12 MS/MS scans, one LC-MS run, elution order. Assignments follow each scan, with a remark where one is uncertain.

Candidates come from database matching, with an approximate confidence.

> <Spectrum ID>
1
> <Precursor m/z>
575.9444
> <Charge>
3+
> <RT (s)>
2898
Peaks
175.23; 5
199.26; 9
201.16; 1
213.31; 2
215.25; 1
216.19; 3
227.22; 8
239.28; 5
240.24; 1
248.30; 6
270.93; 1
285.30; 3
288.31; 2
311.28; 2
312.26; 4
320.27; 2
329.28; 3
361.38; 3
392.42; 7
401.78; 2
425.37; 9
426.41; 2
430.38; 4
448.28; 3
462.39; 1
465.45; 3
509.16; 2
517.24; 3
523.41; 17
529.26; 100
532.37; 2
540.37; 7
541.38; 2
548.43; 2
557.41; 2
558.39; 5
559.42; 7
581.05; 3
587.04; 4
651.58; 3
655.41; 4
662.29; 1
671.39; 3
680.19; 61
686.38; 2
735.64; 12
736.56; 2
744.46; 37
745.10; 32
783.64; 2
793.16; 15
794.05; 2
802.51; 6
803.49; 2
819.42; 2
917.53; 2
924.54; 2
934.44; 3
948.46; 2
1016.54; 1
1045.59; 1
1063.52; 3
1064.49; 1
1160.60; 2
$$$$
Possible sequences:
1. [Formyl]-IPEGERVDFDDIHR - 0.85
Modifications: formylation on the N-terminus | Theoretical neutral mass: 1724.8118 Da | Mass error: -0.3 ppm | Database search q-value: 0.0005 | Source protein: Troponin T, slow skeletal muscle (TNNT1, P13805) | Protein positions: 55-68 | Protein's organism: Homo sapiens | Neutral mass: 1724.811 Da
What each peak is: y1+ 175.23 | b2+ 239.28 | y2+ 312.26 | y6++ 401.78 | y3+ 425.37 | y3+ iso1 426.41 | y4-NH3+ 523.41 | y13+++ 529.26 | y4+ 540.37 | y4+ iso1 541.38 | y9++ 587.04 | y5+ 655.41 | y11++ 680.19 | y12-H2O++ 735.64 | y12++ 744.46 | y13++ 793.16 | y6+ 802.51 | y6+ iso1 803.49 | y7+ 917.53 | b8+ 924.54 | y8+ 1016.54

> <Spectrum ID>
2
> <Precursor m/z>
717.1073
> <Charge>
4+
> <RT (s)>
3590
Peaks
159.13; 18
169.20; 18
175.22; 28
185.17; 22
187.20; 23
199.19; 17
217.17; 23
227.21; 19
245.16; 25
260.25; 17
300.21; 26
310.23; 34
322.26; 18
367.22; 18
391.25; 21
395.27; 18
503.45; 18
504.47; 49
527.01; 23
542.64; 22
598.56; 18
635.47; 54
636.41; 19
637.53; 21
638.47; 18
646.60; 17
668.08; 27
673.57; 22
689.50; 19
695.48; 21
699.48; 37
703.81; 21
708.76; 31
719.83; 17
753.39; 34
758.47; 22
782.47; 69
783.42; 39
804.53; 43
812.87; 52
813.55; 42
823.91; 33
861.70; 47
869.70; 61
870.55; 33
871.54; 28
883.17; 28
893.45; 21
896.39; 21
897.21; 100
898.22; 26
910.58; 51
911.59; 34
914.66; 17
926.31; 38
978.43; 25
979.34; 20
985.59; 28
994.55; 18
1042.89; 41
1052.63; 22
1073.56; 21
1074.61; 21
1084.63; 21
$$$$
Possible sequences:
1. KRQ[Deamidated]EAPPHIFSISDNAYQFMLTDR - 0.50
2. KRQEAPPHIFSISDN[Deamidated]AYQFMLTDR - 0.10
3. KR[Deamidated]QEAPPHIFSISDNAYQFMLTDR - 0.05
The doubt is over which residue is modified.
Neutral mass: 2864.400 Da
What each peak is (top candidate): y1+ 175.22 | y3+ 391.25 | y4+ 504.47 | y5+ 635.47 | y5+ iso1 636.41 | b12++ 703.81 | y6+ 782.47 | y6+ iso1 783.42 | b14++ 804.53 | b15++ 861.70 | b16++ 897.21 | y7+ 910.58 | y7+ iso1 911.59 | b18++ 1042.89 | y8+ 1073.56

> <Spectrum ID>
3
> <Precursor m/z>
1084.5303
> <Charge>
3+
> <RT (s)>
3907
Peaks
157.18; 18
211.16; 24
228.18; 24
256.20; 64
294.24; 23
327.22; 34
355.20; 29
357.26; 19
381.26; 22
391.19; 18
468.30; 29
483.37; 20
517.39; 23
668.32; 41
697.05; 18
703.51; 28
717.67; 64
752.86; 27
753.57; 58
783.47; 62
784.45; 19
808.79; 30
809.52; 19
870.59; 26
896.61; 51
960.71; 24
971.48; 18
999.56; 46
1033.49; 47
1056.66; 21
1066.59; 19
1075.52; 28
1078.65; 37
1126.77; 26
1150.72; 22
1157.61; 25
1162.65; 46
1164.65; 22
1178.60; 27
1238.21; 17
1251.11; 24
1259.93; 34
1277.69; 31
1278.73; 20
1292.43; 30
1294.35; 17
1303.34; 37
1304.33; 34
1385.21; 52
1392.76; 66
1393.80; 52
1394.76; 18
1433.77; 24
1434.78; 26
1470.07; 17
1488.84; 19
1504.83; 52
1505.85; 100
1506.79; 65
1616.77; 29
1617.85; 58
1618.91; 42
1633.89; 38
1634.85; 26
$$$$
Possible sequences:
1. VGVVQYSHEGTFEAIQLDD[Dehydrated]ERIDSLSSFK - 0.60
2. VGVVQYSHEGTFEAIQLD[Dehydrated]DERIDSLSSFK - 0.10
3. VGVVQYSHEGTFEAIQLDDE[Dehydrated]RIDSLSSFK - 0.10
4. VGVVQYSHEGTFEAIQLDDERID[Dehydrated]SLSSFK - 0.05
The doubt is over which residue is modified.
Source protein: Collagen alpha-2(VI) chain (COL6A2, P12110) | Protein positions: 660-688 | Protein's organism: Homo sapiens | Neutral mass: 3250.569 Da
What each peak is (top candidate): b2+ 157.18 | a3+ 228.18 | b3+ 256.20 | y2+ 294.24 | b4+ 355.20 | y3+ 381.26 | y4+ 468.30 | b5+ 483.37 | y6+ 668.32 | b13++ 717.67 | b14++ 752.86 | y7+ 783.47 | y7+ iso1 784.45 | b8+ 870.59 | y8+ 896.61 | b9+ 999.56 | b10+ 1056.66 | p-H2O+++ 1078.65 | b11+ 1157.61 | y10-NH3+ 1164.65 | b21++ 1178.60 | y22++ 1259.93 | y11+ 1278.73 | y24++ 1385.21 | b25++ 1392.76 | b13+ 1433.77 | b13+ iso1 1434.78 | y13-H2O+ 1488.84 | b14+ 1504.83 | y13+ 1506.79 | b15+ 1617.85 | b15+ iso1 1618.91

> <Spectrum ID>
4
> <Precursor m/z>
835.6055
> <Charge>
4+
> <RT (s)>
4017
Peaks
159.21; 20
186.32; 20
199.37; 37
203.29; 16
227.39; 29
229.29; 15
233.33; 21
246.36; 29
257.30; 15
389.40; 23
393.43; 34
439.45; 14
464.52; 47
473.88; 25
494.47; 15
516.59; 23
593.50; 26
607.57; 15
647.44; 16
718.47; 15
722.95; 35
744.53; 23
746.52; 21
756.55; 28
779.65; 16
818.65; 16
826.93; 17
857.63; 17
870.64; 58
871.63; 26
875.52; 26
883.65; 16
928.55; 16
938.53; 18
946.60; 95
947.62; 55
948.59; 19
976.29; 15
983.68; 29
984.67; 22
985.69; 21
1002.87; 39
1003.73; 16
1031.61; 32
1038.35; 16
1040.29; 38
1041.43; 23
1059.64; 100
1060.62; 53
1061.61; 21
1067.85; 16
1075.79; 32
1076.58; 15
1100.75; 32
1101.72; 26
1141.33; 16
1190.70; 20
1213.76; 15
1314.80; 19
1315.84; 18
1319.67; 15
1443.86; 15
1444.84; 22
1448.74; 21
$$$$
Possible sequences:
1. MKEEEVEALMAGQEDSNGC[Glutathione]INYEAFVK - 0.85
Modifications: glutathionylation on C19 | Theoretical neutral mass: 3338.4087 Da | Mass error: -4.7 ppm | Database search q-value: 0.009 | Source protein: Myosin light chain 1/3, skeletal muscle isoform (MYL1, P05976) | Protein positions: 163-189 | Protein's organism: Homo sapiens | Neutral mass: 3338.393 Da
What each peak is: y2-NH3+ 229.29 | y2+ 246.36 | b3+ 389.40 | y3+ 393.43 | y4+ 464.52 | b8++ 473.88 | y5+ 593.50 | b5+ 647.44 | a6+ 718.47 | b6+ 746.52 | y6+ 756.55 | b14-H2O++ 779.65 | y7+ 870.64 | y7+ iso1 871.63 | b7+ 875.52 | b8-H2O+ 928.55 | b8+ or b17++ 946.60 | y8+ 983.68 | y8+ iso1 984.67 | y16++ 1040.29 | b9+ 1059.64 | b9+ iso1 1060.62 | y17++ 1075.79 | y18++ 1141.33 | b10+ 1190.70 | y10+ 1448.74

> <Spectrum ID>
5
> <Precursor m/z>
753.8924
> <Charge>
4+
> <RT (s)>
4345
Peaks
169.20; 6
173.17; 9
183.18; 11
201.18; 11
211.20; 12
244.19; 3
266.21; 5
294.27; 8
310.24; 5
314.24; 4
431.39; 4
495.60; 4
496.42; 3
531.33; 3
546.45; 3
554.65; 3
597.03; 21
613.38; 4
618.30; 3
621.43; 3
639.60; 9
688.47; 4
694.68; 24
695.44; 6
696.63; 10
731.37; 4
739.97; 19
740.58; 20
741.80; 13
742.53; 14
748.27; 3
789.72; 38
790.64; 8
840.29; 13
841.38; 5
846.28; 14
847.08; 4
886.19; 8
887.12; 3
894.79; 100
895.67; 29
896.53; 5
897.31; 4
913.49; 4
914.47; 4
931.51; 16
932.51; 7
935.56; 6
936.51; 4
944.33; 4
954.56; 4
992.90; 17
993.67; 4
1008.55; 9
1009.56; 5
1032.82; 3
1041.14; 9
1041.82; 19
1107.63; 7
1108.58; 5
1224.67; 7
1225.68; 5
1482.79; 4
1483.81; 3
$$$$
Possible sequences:
1. SLLSSAENEPPVPLVSNWRPPQ[Deamidated]PINNR - 0.40
2. SLLSSAENEPPVPLVSN[Deamidated]WRPPQPINNR - 0.40
3. SLLSSAENEPPVPLVSNWRPPQPINN[Deamidated]R - 0.05
The doubt is over which residue is modified.
Source protein: Carbonic anhydrase 3 (CA3, P07451) | Protein positions: 227-253 | Protein's organism: Homo sapiens | Neutral mass: 3011.540 Da
What each peak is (top candidate): a2+ 173.17 | b2-H2O+ 183.18 | b2+ 201.18 | b3+ 314.24 | a6+ 531.33 | y15+++ 597.03 | y5+ 613.38 | b7+ 688.47 | y12++ 740.58 | y6+ 742.53 | y13++ 789.72 | y14++ 846.28 | y15-H2O++ 886.19 | y15++ or y24-H2O+++ 894.79 | b9-H2O+ 913.49 | b9+ 931.51 | b9+ iso1 932.51 | y16-H2O++ 935.56 | y17++ 992.90 | y18++ 1041.82 | b11-H2O+ 1107.63 | b12+ 1224.67 | b12+ iso1 1225.68

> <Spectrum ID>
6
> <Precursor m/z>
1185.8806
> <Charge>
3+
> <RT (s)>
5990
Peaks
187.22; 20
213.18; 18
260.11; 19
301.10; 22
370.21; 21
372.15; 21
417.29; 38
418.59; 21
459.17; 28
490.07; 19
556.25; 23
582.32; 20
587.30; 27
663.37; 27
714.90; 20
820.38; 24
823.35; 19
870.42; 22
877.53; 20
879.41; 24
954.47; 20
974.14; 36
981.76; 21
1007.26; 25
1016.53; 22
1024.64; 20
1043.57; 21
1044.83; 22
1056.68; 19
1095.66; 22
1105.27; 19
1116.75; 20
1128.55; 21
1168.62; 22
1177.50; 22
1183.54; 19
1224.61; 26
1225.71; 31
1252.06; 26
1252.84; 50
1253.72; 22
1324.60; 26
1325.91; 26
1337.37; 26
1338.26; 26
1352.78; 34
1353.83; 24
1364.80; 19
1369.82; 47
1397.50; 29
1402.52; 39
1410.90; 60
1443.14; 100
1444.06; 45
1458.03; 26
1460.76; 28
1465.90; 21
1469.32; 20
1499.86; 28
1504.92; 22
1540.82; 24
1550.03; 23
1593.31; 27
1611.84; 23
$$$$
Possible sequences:
1. AGGANSNVFSM[Oxidation]FEQTQIQ[Deamidated]EFKEAFTIMDQNR - 0.30
2. AGGAN[Deamidated]SNVFSM[Oxidation]FEQTQIQEFKEAFTIMDQNR - 0.30
3. AGGANSNVFSM[Oxidation]FEQTQ[Deamidated]IQEFKEAFTIMDQNR - 0.10
4. AGGANSNVFSM[Oxidation]FEQ[Deamidated]TQIQEFKEAFTIMDQNR - 0.10
The doubt is over which residue is modified.
Source protein: Myosin regulatory light chain 2, ventricular/cardiac muscle isoform (MYL2, P10916) | Protein positions: 10-40 | Protein's organism: Homo sapiens | Neutral mass: 3554.620 Da
What each peak is (top candidate): y3+ 417.29 | y5+ 663.37 | y7+ 877.53 | y8+ 1024.64 | y9+ 1095.66 | y10+ 1224.61 | y20++ 1252.84 | y11+ 1352.78 | y11+ iso1 1353.83 | y22++ 1369.82 | y23++ 1443.14 | y12+ 1499.86 | y25++ 1550.03 | y26++ 1593.31 | y13-NH3+ 1611.84

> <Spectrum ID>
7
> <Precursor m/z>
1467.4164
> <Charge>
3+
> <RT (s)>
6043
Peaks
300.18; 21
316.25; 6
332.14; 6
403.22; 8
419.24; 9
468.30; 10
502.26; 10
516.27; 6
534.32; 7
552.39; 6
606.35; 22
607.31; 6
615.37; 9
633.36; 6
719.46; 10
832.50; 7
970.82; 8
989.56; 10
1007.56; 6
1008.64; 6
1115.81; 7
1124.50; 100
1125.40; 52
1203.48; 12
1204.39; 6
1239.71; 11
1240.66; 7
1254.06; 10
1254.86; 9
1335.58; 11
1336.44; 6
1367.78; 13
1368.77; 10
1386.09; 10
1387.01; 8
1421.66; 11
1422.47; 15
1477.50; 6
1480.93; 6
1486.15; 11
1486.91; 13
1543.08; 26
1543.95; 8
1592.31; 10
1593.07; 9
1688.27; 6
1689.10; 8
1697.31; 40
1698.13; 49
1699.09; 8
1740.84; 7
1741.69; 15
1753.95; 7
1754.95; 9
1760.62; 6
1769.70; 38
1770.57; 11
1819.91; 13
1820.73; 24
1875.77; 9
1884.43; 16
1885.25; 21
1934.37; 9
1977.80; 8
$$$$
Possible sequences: not identified
Neutral mass: 4399.227 Da

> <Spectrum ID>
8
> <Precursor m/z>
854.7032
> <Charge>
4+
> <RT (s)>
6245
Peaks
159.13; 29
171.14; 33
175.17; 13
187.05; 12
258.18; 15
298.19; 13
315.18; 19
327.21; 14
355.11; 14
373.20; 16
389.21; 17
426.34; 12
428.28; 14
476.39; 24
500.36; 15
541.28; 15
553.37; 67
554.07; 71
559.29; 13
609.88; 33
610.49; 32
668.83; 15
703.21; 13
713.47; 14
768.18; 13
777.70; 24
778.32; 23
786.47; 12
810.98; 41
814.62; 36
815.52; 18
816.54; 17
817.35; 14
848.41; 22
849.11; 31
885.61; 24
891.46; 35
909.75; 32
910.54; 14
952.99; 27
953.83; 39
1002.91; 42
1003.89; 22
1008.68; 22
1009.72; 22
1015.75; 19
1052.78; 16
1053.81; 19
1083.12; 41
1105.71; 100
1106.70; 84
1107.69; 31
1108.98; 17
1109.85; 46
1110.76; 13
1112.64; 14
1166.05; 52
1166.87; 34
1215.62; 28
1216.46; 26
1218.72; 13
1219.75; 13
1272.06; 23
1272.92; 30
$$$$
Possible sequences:
1. GLSDGEWQLVLNVWGKVEADIPGHGQEVLIR via the M+1 peak - 0.50
2. GLSDGEWQLVLNVWGKVEADIPGHGQ[Deamidated]EVLIR - 0.15
3. GLSDGEWQLVLN[Deamidated]VWGKVEADIPGHGQEVLIR - 0.05
Neutral mass: 3414.784 Da (M+1 peak)
What each peak is (top candidate): imm(W) 159.13 | b2+ 171.14 | y1+ 175.17 | b3+ 258.18 | b4+ 373.20 | y8++ 476.39 | y4+ 500.36 | b6-H2O+ 541.28 | y10++ 553.37 | b6+ 559.29 | y11++ 609.88 | y13++ 703.21 | y21+++ 777.70 | y7+ 814.62 | y7+ iso1 815.52 | y23+++ 848.41 | y17++ 909.75 | y18++ 1002.91 | y9+ 1008.68 | y10+ 1105.71 | y10+ iso1 1106.70 | y20++ 1108.98 | y21++ 1166.05 | y22++ 1215.62 | y11+ 1218.72 | y23++ 1272.06

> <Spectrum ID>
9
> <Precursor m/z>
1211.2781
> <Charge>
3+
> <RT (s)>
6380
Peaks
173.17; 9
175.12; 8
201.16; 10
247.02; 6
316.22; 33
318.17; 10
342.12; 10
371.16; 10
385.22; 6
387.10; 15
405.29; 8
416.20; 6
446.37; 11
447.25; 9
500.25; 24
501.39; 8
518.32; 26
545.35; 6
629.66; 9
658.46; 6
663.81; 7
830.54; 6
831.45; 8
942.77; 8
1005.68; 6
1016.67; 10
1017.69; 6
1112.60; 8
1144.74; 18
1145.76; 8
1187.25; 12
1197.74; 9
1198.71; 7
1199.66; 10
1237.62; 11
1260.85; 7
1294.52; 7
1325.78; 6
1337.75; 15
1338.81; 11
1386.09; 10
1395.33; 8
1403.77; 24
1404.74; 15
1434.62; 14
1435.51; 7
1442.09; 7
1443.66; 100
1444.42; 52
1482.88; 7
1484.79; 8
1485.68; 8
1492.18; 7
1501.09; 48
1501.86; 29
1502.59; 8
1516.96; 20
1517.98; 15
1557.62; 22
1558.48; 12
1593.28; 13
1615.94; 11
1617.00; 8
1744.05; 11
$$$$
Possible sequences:
1. SLDMAIDPDSLTYTVQ[Deamidated]HQVLGSDQWTALVTGLR - 0.65
2. SLDMAIDPDSLTYTVQHQ[Deamidated]VLGSDQWTALVTGLR - 0.15
3. SLDMAIDPDSLTYTVQHQVLGSDQ[Deamidated]WTALVTGLR - 0.15
The doubt is over which residue is modified.
Source protein: Striated muscle preferentially expressed protein kinase (SPEG, Q15772) | Protein positions: 1308-1340 | Protein's organism: Homo sapiens | Neutral mass: 3630.812 Da
What each peak is (top candidate): a2+ or y3++ 173.17 | y1+ 175.12 | b2+ 201.16 | b3+ 316.22 | y4+ 446.37 | b5-H2O+ 500.25 | b5-H2O+ iso1 501.39 | b5+ 518.32 | y5+ 545.35 | y6+ 658.46 | y8+ 830.54 | y18++ 1005.68 | y9+ 1016.67 | y9+ iso1 1017.69 | y10+ 1144.74 | y10+ iso1 1145.76 | y21++ or b22++ 1187.25 | y22++ 1237.62 | y23++ 1294.52 | y24++ 1337.75 | y25++ 1395.33 | y13+ 1403.77 | y26++ 1443.66 | y27++ 1501.09 | y14+ 1516.96 | y14+ iso1 1517.98 | y29++ 1593.28 | y15+ 1615.94 | y15+ iso1 1617.00 | y16+ 1744.05

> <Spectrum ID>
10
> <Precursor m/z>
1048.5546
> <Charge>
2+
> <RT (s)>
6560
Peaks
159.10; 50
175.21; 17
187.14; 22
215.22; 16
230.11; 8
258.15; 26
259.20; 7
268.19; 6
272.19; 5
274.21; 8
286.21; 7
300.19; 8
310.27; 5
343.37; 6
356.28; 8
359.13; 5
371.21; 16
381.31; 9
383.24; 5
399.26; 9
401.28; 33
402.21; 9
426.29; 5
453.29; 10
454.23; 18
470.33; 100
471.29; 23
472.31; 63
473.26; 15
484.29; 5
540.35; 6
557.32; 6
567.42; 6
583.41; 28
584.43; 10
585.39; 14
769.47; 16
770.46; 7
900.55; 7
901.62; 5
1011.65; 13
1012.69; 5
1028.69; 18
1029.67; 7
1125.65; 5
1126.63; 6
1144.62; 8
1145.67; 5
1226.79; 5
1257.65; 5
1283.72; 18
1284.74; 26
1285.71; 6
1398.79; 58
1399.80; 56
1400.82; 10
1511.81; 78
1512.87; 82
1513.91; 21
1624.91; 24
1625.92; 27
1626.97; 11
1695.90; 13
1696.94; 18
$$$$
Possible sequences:
1. TLWAILDGTD[Dehydrated]QMWLPVVR - 0.60
2. TLWAILDGT[Dehydrated]DQMWLPVVR - 0.25
The doubt is over which residue is modified.
Source protein: Phosphoglycerate mutase 2 (PGAM2, P15259) | Protein positions: 66-83 | Protein's organism: Homo sapiens | Neutral mass: 2095.095 Da
What each peak is (top candidate): imm(W) 159.10 | y1+ 175.21 | a2+ 187.14 | b2+ 215.22 | y2+ 274.21 | y3-NH3+ 356.28 | b3-H2O+ 383.24 | b3+ 401.28 | b3+ iso1 402.21 | y4-NH3+ 453.29 | b4-H2O+ 454.23 | y4+ 470.33 | y4+ iso1 471.29 | b4+ 472.31 | b4+ iso1 473.26 | a5+ 557.32 | b5-H2O+ 567.42 | y5+ 583.41 | y5+ iso1 584.43 | b5+ 585.39 | y6+ 769.47 | y6+ iso1 770.46 | y7+ 900.55 | y7+ iso1 901.62 | y8-NH3+ 1011.65 | y8-NH3+ iso1 1012.69 | y8+ 1028.69 | y8+ iso1 1029.67 | y9+ 1125.65 | y10+ 1226.79 | y11+ 1283.72 | y12+ 1398.79 | y12+ iso1 1399.80 | y13+ 1511.81 | y13+ iso1 1512.87 | y14+ 1624.91 | y14+ iso1 1625.92 | y15+ 1695.90

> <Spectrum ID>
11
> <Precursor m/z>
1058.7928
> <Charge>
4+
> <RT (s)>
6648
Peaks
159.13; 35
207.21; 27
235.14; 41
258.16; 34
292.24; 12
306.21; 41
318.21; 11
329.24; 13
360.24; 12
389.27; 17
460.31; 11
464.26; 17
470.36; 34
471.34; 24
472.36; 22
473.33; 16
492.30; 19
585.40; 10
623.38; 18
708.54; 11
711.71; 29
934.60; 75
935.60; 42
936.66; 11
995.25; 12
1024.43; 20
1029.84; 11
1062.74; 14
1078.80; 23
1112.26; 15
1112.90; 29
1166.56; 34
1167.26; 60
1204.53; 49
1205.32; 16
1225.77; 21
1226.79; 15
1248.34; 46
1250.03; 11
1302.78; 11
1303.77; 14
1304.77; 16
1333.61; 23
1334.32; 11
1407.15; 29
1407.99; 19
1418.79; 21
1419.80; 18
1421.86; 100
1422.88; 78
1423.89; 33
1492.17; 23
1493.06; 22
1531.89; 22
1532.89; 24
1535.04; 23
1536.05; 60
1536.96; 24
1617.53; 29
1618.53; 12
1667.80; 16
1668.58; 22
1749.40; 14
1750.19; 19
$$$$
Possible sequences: unassigned
Neutral mass: 4231.142 Da

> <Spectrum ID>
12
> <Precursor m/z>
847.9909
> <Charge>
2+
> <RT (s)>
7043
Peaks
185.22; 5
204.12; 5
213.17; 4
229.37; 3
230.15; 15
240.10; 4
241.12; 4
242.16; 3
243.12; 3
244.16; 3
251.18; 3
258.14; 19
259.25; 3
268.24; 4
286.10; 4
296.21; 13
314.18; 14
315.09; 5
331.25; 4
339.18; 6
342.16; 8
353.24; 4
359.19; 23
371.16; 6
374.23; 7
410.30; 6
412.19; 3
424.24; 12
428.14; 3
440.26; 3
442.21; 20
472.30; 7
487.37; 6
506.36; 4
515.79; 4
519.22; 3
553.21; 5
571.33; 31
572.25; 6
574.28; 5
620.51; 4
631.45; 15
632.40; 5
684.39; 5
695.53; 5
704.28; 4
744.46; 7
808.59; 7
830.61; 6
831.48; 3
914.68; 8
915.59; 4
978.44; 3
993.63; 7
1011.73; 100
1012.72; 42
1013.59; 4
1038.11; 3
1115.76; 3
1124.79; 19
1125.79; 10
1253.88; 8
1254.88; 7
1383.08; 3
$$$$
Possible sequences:
1. [Formyl]-AITQELPGLLGSLGLGK - 0.85
Modifications: formylation on the N-terminus | Theoretical neutral mass: 1693.9614 Da | Mass error: +3.4 ppm | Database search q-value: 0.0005 | Source protein: Sarcalumenin (SRL, Q86TD4) | Protein positions: 434-450 | Protein's organism: Homo sapiens | Neutral mass: 1693.967 Da
What each peak is: a2+ 185.22 | y2+ 204.12 | b2+ 213.17 | a3+ 286.10 | b3-H2O+ 296.21 | b3+ 314.18 | y4+ 374.23 | b4-H2O+ 424.24 | b4+ 442.21 | y5+ 487.37 | y11++ 506.36 | b5-H2O+ 553.21 | b5+ 571.33 | b5+ iso1 572.25 | y6+ 574.28 | y7+ 631.45 | y7+ iso1 632.40 | b6+ 684.39 | y8+ 744.46 | y10+ 914.68 | y10+ iso1 915.59 | y11-H2O+ 993.63 | y11+ 1011.73 | y11+ iso1 1012.72 | y12+ 1124.79 | y12+ iso1 1125.79 | y13+ 1253.88 | y13+ iso1 1254.88

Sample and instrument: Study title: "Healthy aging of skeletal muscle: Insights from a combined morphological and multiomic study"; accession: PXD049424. Organism of origin: Homo sapiens. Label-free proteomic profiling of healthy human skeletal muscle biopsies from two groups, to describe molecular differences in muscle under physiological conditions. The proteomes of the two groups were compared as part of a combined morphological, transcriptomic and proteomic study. The sample: material: skeletal muscle biopsy; clinical group: healthy (no neuromuscular disorder); extract: whole tissue protein lysate, tryptic digest. The peptides come from proteins digested with trypsin. Instrument: Orbitrap Fusion Lumos, HCD. Fragment m/z values are accurate only to about 0.5.